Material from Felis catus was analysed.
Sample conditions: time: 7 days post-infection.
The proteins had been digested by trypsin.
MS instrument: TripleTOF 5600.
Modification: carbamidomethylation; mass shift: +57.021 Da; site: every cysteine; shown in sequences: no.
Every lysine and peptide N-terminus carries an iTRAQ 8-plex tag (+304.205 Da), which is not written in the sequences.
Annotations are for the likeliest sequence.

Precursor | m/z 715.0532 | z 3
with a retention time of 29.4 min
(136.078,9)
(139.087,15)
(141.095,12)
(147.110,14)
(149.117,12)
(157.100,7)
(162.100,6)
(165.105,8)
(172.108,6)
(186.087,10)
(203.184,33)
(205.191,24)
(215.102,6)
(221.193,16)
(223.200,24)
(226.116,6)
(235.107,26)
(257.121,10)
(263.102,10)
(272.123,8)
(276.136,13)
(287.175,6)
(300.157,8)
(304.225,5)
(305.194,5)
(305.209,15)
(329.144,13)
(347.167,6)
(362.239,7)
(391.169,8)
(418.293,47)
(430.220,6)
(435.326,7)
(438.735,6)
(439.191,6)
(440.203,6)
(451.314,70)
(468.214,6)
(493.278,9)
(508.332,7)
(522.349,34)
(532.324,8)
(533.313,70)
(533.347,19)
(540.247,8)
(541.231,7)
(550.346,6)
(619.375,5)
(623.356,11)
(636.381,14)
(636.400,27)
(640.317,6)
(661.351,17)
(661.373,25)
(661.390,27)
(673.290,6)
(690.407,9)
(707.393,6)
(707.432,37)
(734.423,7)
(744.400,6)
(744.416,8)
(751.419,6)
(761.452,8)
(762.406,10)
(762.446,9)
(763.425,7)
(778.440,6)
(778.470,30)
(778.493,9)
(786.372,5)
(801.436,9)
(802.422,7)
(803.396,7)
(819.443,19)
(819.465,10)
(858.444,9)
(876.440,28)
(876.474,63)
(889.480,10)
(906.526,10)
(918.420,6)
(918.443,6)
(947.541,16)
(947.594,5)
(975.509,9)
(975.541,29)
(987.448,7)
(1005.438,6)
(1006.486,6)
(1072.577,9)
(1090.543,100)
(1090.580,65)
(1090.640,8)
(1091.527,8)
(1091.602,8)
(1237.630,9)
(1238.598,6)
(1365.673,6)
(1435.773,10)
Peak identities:
451.314: y1
522.349: y2
636.400: y3
707.432: y4
778.470: y5
906.526: y6
418.293: b1
533.313: b2
661.390: b3
819.443: b5
876.474: b6
975.541: b7
1090.580: b8
1237.630: b9
1365.673: b10
619.375: y3-17
690.407: y4-17
761.452: y5-17
744.416: b4-18
801.436: b5-18
802.422: b5-17
858.444: b6-18
1072.577: b8-18
947.541: a7
257.121: internal AAN
272.123: internal GVD
329.144: internal GGVD
347.167: internal FQA
305.209: intact tag
Top hit: LDQTGGVDFQAANAK
P(correct): 99%
Chemical formula: C79[13C]14H151N25[15N]2O30 | Calculated mass: 2142.1531 Da | Precursor mass error: -7.1 ppm | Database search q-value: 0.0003 | Protein: Titin (TTN, A0ABI8A553) | Protein positions: 14313-14327 | Organism: Felis catus